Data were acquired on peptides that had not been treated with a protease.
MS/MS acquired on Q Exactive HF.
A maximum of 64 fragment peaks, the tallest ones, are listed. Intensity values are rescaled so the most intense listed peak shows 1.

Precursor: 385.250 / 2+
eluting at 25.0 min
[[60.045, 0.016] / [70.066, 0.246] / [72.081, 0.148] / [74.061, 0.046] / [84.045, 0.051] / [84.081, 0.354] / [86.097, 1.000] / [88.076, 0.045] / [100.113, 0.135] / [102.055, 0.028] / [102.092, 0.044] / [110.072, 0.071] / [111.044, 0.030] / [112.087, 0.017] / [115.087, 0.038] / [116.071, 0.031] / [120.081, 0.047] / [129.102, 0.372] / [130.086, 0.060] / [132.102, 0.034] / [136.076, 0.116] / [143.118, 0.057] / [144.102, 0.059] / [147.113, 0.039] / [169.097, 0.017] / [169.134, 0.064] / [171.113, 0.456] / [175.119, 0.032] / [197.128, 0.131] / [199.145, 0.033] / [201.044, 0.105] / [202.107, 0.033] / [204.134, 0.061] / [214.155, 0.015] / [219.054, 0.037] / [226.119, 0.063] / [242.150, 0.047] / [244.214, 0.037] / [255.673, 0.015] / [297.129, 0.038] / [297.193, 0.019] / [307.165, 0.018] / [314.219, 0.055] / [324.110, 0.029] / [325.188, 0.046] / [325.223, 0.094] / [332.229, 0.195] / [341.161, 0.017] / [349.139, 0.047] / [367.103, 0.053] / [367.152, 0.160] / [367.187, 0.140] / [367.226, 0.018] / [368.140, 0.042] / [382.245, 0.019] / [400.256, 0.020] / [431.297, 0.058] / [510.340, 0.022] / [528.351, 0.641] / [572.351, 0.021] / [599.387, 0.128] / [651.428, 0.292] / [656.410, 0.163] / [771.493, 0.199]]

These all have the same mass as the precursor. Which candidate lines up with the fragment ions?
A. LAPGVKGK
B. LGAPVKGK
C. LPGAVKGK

Option B.

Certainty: very high
Assignments:
  147.113 y1
  204.134 y2
  332.229 y3
  431.297 y4
  528.351 y5
  599.387 y6
  656.410 y7
  171.113 b2
  242.150 b3
  129.102 y1-H2O
  130.086 y1-NH3
  314.219 y3-H2O
  143.118 a2
  214.155 a3
  169.097 AP internal
  169.134 PV-CO internal
  197.128 PV internal
  226.119 GAP internal
  325.188 GAPV internal
  325.223 PVK internal
  382.245 PVKG internal
  70.066 imm. P
  72.081 imm. V
  84.081 imm. K-NH3
  86.097 imm. L/I